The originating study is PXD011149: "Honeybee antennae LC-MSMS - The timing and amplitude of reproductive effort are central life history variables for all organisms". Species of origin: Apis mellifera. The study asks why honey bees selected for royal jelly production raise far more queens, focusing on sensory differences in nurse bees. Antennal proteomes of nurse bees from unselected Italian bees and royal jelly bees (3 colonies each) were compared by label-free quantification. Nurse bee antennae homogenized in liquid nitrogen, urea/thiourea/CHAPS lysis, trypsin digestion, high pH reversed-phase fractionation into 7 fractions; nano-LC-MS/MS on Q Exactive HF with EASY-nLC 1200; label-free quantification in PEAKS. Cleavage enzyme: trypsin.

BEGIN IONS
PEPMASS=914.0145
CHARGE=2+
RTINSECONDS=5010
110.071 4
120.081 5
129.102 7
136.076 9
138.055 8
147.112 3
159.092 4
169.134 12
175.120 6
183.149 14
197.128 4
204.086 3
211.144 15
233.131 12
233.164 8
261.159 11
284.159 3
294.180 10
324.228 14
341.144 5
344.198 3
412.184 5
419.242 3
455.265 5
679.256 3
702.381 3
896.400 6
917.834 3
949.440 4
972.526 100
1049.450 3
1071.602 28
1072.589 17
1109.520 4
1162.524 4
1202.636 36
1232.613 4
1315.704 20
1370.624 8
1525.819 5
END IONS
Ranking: {"LSTPIIMVGPGTGIAPFR": "probable, 90%"}
Modifications: none
Theoretical neutral mass: 1826.0124 Da
Error: +1.1 ppm
Explained intensity: 54%
Source protein: NADPH--cytochrome P450 reductase (LOC724870, A0A7M7H363)
Protein positions: 541-558
Taxon: Apis mellifera
Labelled peaks: imm. F at 120.081; y(1) at 175.120; int(PI-CO) at 183.149; int(PI) at 211.144; b(3)-H2O at 284.159; int(PII) at 324.228; int(IMV) at 344.198; y(3) at 419.242; y(10) at 972.526; y(11) at 1071.602; y(12) at 1202.636